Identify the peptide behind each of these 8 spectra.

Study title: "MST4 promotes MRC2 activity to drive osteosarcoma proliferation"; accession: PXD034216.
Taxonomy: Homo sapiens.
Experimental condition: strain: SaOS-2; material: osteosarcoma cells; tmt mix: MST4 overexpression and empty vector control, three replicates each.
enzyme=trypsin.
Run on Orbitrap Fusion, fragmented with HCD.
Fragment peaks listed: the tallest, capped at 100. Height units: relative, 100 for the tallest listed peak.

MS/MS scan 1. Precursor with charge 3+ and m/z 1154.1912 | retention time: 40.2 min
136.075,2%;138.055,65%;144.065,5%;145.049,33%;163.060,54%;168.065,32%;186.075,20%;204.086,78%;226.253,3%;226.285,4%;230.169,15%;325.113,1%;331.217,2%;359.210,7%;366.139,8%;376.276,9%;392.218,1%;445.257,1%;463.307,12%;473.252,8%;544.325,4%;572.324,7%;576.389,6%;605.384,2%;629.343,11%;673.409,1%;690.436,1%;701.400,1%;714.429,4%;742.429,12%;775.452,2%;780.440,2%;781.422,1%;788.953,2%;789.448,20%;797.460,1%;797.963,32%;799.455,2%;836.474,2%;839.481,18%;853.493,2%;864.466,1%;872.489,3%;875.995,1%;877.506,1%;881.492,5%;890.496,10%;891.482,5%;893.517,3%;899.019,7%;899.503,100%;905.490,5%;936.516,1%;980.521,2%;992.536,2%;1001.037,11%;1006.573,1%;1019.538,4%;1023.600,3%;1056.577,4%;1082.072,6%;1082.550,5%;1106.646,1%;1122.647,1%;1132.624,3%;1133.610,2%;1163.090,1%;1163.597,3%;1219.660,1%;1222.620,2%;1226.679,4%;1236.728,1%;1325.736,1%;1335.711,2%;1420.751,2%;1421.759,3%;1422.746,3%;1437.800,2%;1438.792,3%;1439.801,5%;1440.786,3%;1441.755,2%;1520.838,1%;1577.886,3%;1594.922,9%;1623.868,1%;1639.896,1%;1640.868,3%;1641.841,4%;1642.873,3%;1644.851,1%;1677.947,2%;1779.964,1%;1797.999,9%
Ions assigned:
899.503: Y1²⁺
204.086: ox HexNAc
138.055: ox HexNAc fragment
168.065: ox HexNAc-2H2O
797.963: Y0²⁺
186.075: ox HexNAc-H2O
230.169: whole tag
463.307: y2
742.429: b5
1001.037: Y2²⁺
629.343: b4
376.276: y1
1797.999: Y1
1594.922: Y0
473.252: b2
366.139: ox HexHexNAc
572.324: b3
359.210: b1
1082.072: Y3²⁺
576.389: y3
144.065: ox HexNAc fragment
905.490: b6
544.325: a3
714.429: a5
1019.538: b7
1023.600: y7
1132.624: b8
1163.597: Y4²⁺ 13C
853.493: y5
136.075: Imm-Y
836.474: y5-NH3
331.217: a1
445.257: a2
1163.090: Y4²⁺
1236.728: y9
1219.660: b9
1006.573: y7-NH3
690.436: y4
673.409: y4-NH3
Peptide: [TMT6plex]-ENVGIYN[Glycan:HexNAc2Hex9]LSK[TMT6plex] at M+1 (prob. 90%)
Calculated monoisotopic mass: 3458.5474 Da
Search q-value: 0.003

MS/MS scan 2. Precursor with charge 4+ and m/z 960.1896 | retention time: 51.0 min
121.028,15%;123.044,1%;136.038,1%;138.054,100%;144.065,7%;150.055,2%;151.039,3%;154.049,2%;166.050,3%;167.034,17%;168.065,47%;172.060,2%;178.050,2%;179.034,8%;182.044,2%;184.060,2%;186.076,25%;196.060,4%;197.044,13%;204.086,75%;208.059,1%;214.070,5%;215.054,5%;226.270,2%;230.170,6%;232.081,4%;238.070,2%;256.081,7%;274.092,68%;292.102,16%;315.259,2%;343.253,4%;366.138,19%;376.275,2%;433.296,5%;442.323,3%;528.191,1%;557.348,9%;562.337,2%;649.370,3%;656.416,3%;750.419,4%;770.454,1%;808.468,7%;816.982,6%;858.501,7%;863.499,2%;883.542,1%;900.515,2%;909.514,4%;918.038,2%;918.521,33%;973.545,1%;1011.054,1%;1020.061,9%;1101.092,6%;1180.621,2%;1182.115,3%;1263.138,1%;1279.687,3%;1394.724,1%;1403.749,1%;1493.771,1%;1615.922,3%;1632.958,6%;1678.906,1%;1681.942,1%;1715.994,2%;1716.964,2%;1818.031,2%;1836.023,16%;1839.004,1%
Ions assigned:
138.054: ox HexNAc fragment
204.086: ox HexNAc
274.092: ox NeuAc-H2O
168.065: ox HexNAc-2H2O
918.521: Y1²⁺
186.076: ox HexNAc-H2O
366.138: ox HexHexNAc
1836.023: Y1
292.102: ox NeuAc
1020.061: Y2²⁺
557.348: b3
144.065: ox HexNAc fragment
230.170: whole tag
1101.092: Y3²⁺
816.982: Y0²⁺
1632.958: Y0
433.296: y2
343.253: b1
750.419: y5
1182.115: Y4²⁺
649.370: y4
442.323: b2
656.416: b4
315.259: a1
562.337: y3
376.275: y1
863.499: y6
528.191: ox Hex2HexNAc
883.542: b6
770.454: b5
1263.138: Y5²⁺
Peptide: [TMT6plex]-IVDVN[Glycan:HexNAc4Hex5NeuAc2]LTSEGK[TMT6plex] (prob. 90%)
Calculated monoisotopic mass: 3836.7224 Da
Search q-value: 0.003

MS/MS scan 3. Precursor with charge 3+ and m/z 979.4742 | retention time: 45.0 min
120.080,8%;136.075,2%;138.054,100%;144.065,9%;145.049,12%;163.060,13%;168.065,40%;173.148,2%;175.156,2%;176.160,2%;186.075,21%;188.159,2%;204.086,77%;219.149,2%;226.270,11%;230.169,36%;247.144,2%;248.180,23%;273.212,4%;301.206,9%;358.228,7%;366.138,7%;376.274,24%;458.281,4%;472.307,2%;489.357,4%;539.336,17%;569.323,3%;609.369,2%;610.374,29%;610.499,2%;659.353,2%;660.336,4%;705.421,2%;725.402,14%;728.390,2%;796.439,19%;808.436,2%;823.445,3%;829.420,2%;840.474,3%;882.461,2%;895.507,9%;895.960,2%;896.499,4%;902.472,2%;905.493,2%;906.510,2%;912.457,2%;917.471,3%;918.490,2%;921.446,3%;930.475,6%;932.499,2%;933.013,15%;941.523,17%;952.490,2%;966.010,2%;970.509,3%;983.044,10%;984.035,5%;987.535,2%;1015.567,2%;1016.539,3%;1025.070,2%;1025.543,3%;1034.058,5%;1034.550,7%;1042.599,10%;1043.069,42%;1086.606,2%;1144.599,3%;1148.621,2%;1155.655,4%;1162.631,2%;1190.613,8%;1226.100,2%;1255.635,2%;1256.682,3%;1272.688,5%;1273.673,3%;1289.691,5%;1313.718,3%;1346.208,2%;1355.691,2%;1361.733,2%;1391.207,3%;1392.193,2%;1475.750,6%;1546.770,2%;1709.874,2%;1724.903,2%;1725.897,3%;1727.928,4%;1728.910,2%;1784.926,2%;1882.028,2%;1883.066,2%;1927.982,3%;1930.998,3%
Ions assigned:
138.054: ox HexNAc fragment
204.086: ox HexNAc
1043.069: Y1²⁺
168.065: ox HexNAc-2H2O
230.169: whole tag
610.374: y3
376.274: y1
186.075: ox HexNAc-H2O
796.439: y5
941.523: Y0²⁺
539.336: y2
725.402: y4
895.507: y6
301.206: b1
144.065: ox HexNAc fragment
120.080: Imm-F
358.228: b2
366.138: ox HexHexNAc
273.212: a1
1155.655: y8
970.509: b8-NH3
1144.599: Y2²⁺
1025.543: y7-NH3
823.445: b7-NH3
1313.718: y10
840.474: b7
569.323: b4
1086.606: b9
987.535: b8
136.075: Imm-Y
219.149: internal FV-CO
1882.028: Y0
1255.635: b11-NH3
247.144: internal FV
Peptide: [TMT6plex]-AGPN[Glycan:HexNAc2Hex4]GTLFVADAYK[TMT6plex] (prob. 90%)
Calculated monoisotopic mass: 2935.4102 Da
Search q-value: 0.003

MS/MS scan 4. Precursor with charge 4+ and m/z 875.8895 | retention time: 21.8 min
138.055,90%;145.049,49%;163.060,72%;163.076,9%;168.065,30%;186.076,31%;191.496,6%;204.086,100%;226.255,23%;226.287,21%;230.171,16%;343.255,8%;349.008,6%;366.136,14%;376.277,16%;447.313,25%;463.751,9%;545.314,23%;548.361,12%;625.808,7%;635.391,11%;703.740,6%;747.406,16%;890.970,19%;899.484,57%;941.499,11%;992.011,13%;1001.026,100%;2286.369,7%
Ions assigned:
204.086: ox HexNAc
1001.026: Y1²⁺
138.055: ox HexNAc fragment
899.484: Y0²⁺
186.076: ox HexNAc-H2O
168.065: ox HexNAc-2H2O
447.313: y2
545.314: b3
230.171: whole tag
376.277: y1
747.406: b5
366.136: ox HexHexNAc
548.361: y3
635.391: y4
343.255: b1
Peptide: [TMT6plex]-LSDTTSQSN[Glycan:HexNAc2Hex8]STAK[TMT6plex] (prob. 90%)
Calculated monoisotopic mass: 3499.5335 Da
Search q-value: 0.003

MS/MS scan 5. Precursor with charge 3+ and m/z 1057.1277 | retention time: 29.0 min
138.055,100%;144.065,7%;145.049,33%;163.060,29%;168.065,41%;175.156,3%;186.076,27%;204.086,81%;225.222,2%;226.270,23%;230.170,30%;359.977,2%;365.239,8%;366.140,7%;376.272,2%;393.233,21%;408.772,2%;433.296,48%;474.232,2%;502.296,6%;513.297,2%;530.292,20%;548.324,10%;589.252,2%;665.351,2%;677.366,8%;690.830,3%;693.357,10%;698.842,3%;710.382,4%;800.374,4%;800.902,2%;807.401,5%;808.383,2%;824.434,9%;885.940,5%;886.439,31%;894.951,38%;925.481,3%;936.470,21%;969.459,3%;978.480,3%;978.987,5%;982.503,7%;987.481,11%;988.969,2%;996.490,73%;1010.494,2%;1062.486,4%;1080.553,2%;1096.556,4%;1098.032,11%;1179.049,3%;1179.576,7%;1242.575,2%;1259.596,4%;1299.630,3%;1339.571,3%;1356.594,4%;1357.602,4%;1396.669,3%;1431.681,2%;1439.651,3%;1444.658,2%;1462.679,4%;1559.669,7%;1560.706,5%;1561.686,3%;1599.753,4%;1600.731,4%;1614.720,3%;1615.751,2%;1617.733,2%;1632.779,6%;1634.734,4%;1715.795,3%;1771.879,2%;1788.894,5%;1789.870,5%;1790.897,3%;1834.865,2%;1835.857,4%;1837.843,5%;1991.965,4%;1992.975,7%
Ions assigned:
138.055: ox HexNAc fragment
204.086: ox HexNAc
996.490: Y1²⁺
433.296: y2
168.065: ox HexNAc-2H2O
894.951: Y0²⁺
230.170: whole tag
186.076: ox HexNAc-H2O
393.233: b1
530.292: b2
1098.032: Y2²⁺
548.324: y3
693.357: b3
824.434: y5
365.239: a1
677.366: y4
982.503: y7
144.065: ox HexNAc fragment
1992.975: Y1 13C
366.140: ox HexHexNAc
502.296: a2
1788.894: Y0
807.401: b4
1991.965: Y1
1357.602: b9 13C
1096.556: y8
1259.596: y9
1356.594: b9
1396.669: y10
1179.049: Y3²⁺
698.842: y10²⁺
1339.571: b9-NH3
925.481: y6
376.272: y1
474.232: b6-H2O²⁺
1242.575: y9-NH3
665.351: a3
Peptide: [TMT6plex]-YHYN[Glycan:HexNAc2Hex6]GTFEDGK[TMT6plex] at M+2 (prob. 90%)
Calculated monoisotopic mass: 3166.3641 Da
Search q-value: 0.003

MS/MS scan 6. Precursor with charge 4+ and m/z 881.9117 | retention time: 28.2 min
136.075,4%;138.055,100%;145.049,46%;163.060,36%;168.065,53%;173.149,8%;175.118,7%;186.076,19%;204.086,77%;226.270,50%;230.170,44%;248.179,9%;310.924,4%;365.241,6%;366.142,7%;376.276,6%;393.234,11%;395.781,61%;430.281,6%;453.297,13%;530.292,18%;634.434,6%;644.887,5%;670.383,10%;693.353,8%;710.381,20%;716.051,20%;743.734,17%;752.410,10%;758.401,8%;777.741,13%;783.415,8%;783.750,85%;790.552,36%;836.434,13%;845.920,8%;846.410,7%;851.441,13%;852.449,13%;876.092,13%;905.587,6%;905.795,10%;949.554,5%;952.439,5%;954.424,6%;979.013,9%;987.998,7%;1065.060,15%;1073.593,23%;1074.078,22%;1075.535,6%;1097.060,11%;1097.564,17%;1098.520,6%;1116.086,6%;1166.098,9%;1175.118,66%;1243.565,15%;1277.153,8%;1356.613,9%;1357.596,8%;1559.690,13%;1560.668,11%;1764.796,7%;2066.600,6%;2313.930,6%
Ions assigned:
138.055: ox HexNAc fragment
783.750: Y1³⁺
204.086: ox HexNAc
1175.118: Y1²⁺
395.781: y3²⁺
168.065: ox HexNAc-2H2O
230.170: whole tag
790.552: y3
1073.593: Y0²⁺
716.051: Y0³⁺
186.076: ox HexNAc-H2O
530.292: b2
453.297: y4²⁺
851.441: Y2³⁺
393.234: b1
670.383: y8²⁺
1356.613: b9
693.353: b3
366.142: ox HexHexNAc
846.410: b5-H2O
365.241: a1
905.587: y4
376.276: y1
136.075: Imm-Y
Peptide: [TMT6plex]-YHYN[Glycan:HexNAc2Hex6]GTFEDGK[TMT6plex]K[TMT6plex] (prob. 90%)
Calculated monoisotopic mass: 3523.6220 Da
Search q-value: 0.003

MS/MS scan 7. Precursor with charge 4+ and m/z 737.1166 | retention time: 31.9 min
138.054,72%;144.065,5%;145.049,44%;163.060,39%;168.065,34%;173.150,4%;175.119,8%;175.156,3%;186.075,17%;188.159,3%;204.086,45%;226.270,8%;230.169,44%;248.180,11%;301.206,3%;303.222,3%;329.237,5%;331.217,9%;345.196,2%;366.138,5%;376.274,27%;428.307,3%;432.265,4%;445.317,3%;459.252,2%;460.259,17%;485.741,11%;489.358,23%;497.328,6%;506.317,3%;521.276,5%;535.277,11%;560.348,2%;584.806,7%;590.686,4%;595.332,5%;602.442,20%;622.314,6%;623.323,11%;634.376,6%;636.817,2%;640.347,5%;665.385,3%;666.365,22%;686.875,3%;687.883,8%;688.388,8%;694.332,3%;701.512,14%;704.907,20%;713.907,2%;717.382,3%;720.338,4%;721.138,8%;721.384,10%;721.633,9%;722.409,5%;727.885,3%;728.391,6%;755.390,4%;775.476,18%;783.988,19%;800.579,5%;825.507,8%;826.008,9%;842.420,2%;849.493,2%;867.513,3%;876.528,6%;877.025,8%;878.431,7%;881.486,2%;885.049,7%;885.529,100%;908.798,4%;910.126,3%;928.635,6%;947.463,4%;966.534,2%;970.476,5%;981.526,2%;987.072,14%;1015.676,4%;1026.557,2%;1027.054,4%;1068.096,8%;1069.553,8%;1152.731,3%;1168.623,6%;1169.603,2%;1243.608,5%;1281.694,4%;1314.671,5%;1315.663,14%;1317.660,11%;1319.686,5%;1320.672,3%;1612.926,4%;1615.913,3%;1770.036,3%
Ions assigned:
885.529: Y1²⁺
138.054: ox HexNAc fragment
204.086: ox HexNAc
230.169: whole tag
168.065: ox HexNAc-2H2O
376.274: y1
489.358: y2
602.442: y3
783.988: Y0²⁺
186.075: ox HexNAc-H2O
701.512: y4
987.072: Y2²⁺
535.277: b3-NH3
1068.096: Y3²⁺
622.314: b4-NH3
928.635: y7
800.579: y5
144.065: ox HexNAc fragment
366.138: ox HexHexNAc
1015.676: y8
590.686: Y1³⁺
1770.036: Y1
1152.731: y9
301.206: b1
Peptide: [TMT6plex]-AN[Glycan:HexNAc2Hex6]HSGAVVLLK[TMT6plex] (prob. 90%)
Calculated monoisotopic mass: 2944.4416 Da
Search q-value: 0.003

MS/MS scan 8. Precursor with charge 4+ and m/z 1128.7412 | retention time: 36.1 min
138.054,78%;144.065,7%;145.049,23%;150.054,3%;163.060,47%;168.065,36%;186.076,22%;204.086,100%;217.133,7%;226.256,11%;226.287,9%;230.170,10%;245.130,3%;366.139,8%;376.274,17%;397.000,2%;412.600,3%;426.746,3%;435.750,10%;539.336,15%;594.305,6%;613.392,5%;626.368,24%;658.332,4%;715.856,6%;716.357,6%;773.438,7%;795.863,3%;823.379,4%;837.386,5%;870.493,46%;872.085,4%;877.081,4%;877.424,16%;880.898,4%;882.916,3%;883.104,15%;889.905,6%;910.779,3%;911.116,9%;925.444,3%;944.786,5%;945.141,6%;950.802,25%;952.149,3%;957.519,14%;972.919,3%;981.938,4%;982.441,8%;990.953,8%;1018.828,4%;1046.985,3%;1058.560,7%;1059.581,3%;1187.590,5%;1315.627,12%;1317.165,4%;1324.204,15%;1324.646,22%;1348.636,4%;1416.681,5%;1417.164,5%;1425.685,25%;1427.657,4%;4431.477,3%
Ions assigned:
204.086: ox HexNAc
138.054: ox HexNAc fragment
870.493: b5
168.065: ox HexNAc-2H2O
950.802: Y1³⁺
1425.685: Y1²⁺
626.368: y3
186.076: ox HexNAc-H2O
376.274: y1
883.104: Y0³⁺
539.336: y2
957.519: y6
1315.627: y9-NH3
435.750: b5²⁺
230.170: whole tag
366.139: ox HexHexNAc
144.065: ox HexNAc fragment
773.438: y4
1058.560: b7
217.133: internal PF-CO
594.305: b8²⁺
613.392: b3
837.386: b12-NH3²⁺
1187.590: b8
880.898: b13-NH3²⁺
658.332: b9²⁺
426.746: b5-H2O²⁺
245.130: internal PF
Peptide: [TMT6plex]-LRNPC[Carbamidomethyl]TSEQN[Glycan:HexNAc2Hex9]C[Carbamidomethyl]TSPFSYK[TMT6plex] (prob. 90%)
Calculated monoisotopic mass: 4510.9278 Da
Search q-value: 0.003